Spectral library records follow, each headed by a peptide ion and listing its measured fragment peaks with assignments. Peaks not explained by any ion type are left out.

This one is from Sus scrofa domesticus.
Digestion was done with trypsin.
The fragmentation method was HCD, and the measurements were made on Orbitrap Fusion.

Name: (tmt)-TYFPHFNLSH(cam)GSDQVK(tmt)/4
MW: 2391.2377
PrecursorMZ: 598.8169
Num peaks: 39
110.071 261 immonium H
120.081 430 immonium F
136.076 76 immonium Y
207.124 80 internal PH-CO
230.170 497 cleaved tag
235.119 94 internal PH
254.125 40 internal SH(cam)-CO
262.118 70 internal FN
282.120 73 internal SH(cam)
331.218 159 b1
376.276 537 y1
438.234 168 b5(2+)
454.168 36 internal H(cam)GSD
466.286 81 a2
475.344 188 y2
476.271 41 b2-H2O
494.281 665 b2
510.927 38 b10(3+)
511.771 47 b6(2+)
528.785 97 y7(2+)
568.790 135 b7(2+)
572.302 49 y8(2+)
586.377 103 y3-NH3
603.403 158 y3
613.355 158 a3
625.334 38 b8(2+)
625.835 42 b8(2+) M+1
628.844 41 y9(2+)
641.349 999 b3
659.844 66 b9-H2O(2+)
668.849 59 b9(2+)
685.864 48 y10(2+)
718.431 71 y4
738.402 57 b4
759.398 79 y11(2+)
805.460 81 y5
862.482 274 y6
875.461 49 b5
1056.561 46 y7
Assignment confidence: 0.90

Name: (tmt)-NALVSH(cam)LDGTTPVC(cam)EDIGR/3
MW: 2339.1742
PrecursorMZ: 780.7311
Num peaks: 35
110.071 179 immonium H
158.092 112 y1-NH3
175.119 351 y1
230.170 826 cleaved tag
232.140 77 y2
254.124 129 internal SH(cam)-CO
282.119 100 internal SH(cam)
344.213 148 b1
345.224 647 y3
405.107 104 internal C(cam)ED
415.249 278 b2
445.755 309 b6-H2O(2+)
454.761 559 b6(2+)
460.251 77 y4
500.339 66 a3
511.302 107 b7(2+)
528.333 609 b3
568.816 437 b8(2+)
597.325 103 b9(2+)
601.229 109 internal PVC(cam)ED
627.401 653 b4
638.845 166 b10-H2O(2+)
689.367 90 b11-H2O(2+)
696.423 332 b5-H2O
698.373 68 b11(2+)
714.433 999 b5
749.323 145 y6
848.392 65 y7
945.443 463 y8
1046.492 82 y9
1204.559 262 y11
1319.586 173 y12
1320.587 180 y12 M+1
1432.667 63 y13
1433.672 63 y13 M+1
Assignment confidence: 0.90

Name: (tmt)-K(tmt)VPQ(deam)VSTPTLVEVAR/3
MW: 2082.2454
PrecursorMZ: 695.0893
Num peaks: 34
175.119 414 y1
199.107 125 internal TP
227.102 106 internal PQ(deam)
230.170 888 cleaved tag
294.217 469 b1(2+)
326.170 85 internal VPQ(deam)
343.752 376 b2(2+)
345.224 193 y3
456.799 999 b4(2+)
474.265 96 y4
506.334 453 b5(2+)
540.844 160 b6-H2O(2+)
549.850 341 b6(2+)
573.334 146 y5
587.427 314 b1
591.369 152 b7-H2O(2+)
600.373 286 b7(2+)
658.500 91 a2
686.419 141 y6
686.496 213 b2
689.417 139 parent-NH3(3+)
690.417 150 b9-H2O(2+)
699.423 251 b9(2+)
755.965 126 b10(2+)
756.468 136 b10(2+) M+1
787.467 214 y7
805.500 84 b11(2+)
884.518 722 y8
912.591 145 b4
985.564 110 y9
1011.659 106 b5
1072.598 334 y10
1171.668 147 y11
1397.760 264 y13
Assignment confidence: 0.98

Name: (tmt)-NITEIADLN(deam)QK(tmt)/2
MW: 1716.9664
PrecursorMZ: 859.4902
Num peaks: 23
230.170 999 cleaved tag
316.218 92 a1
344.213 419 b1
376.275 257 y1
429.302 184 a2
457.297 222 b2
487.307 77 y2-NH3
504.334 493 y2
558.344 138 b3
619.361 87 y3
659.392 69 a4
687.387 349 b4
732.445 227 y4
772.476 46 a5
800.470 174 b5
847.471 110 y5
850.975 78 parent-NH3(2+)
871.508 73 b6
918.508 172 y6
986.534 251 b7
1031.591 96 y7
1214.644 170 b9
1261.682 107 y9
Assignment confidence: 0.99